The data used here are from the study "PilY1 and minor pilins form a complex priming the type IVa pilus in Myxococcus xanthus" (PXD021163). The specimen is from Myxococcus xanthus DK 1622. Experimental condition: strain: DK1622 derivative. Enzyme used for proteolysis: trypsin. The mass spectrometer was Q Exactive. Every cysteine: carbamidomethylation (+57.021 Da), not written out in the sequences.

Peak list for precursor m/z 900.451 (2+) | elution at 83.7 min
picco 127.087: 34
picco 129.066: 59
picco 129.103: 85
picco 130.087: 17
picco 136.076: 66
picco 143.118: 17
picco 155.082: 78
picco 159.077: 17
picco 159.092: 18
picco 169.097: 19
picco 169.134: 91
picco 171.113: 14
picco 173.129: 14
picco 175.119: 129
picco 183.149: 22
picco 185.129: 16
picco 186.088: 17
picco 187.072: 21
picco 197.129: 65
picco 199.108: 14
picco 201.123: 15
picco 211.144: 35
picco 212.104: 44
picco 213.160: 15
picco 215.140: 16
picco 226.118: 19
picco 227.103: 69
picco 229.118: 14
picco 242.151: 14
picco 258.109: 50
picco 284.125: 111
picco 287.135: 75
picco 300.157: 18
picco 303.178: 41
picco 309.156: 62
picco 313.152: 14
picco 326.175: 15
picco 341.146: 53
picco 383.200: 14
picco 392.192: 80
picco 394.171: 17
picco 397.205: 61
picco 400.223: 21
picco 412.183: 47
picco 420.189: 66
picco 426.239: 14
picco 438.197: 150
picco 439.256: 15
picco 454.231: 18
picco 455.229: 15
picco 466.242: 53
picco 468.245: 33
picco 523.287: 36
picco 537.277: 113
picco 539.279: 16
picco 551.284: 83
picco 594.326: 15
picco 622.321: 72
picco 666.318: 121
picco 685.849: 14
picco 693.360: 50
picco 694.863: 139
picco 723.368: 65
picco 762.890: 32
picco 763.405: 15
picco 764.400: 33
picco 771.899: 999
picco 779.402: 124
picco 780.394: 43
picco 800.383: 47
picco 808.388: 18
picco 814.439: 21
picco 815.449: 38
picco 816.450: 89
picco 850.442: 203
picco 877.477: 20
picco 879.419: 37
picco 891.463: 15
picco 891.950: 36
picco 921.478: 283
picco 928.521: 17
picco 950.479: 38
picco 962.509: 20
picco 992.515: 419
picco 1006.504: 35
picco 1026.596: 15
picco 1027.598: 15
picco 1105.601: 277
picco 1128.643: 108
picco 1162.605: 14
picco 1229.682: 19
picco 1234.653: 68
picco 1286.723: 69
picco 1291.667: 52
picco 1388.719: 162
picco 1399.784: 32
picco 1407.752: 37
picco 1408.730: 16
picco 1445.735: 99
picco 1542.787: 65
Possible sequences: {"AGEPGPGELAAALEAYQR": "99%"}
Formula: C78H122N22O27
Explained intensity: 72%
Bond coverage: 16 of 17
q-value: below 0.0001
From protein: Uncharacterized protein (MXAN_4413, Q1D439)
Protein positions: 284-301
Taxon: Myxococcus xanthus
Precursor neutral mass: 1798.887 Da
Assigned peaks:
- internal PG-CO, 127.09
- b2, 129.07
- imm. Y, 136.08
- internal PG, 155.08
- internal GE-CO, 159.08
- y1, 175.12
- internal LA, 185.13
- internal GE, 187.07
- internal EP-CO, 199.11
- internal GPG, 212.10
- internal EP, 227.10
- b3, 258.11
- internal GEP, 284.13
- internal GEL, 300.16
- y2, 303.18
- internal PGPG, 309.16
- internal GEPG, 341.15
- b5-H2O, 394.17
- internal PGEL, 397.21
- b5, 412.18
- internal PGPGE, 438.20
- y3, 466.24
- internal PGELA, 468.25
- y4, 537.28
- internal PGELAA, 539.28
- internal PGPGEL, 551.28
- y5, 666.32
- y13-H2O(2+), 685.85
- y13(2+), 694.86
- y14(2+), 723.37
- y15-H2O(2+), 762.89
- y15(2+), 771.90
- y6, 779.40
- b9, 808.39
- y7, 850.44
- b10, 879.42
- y8, 921.48
- y9, 992.52
- y10, 1105.60
- y11, 1234.65
- y12, 1291.67
- y13, 1388.72
- y14, 1445.74
- y15, 1542.79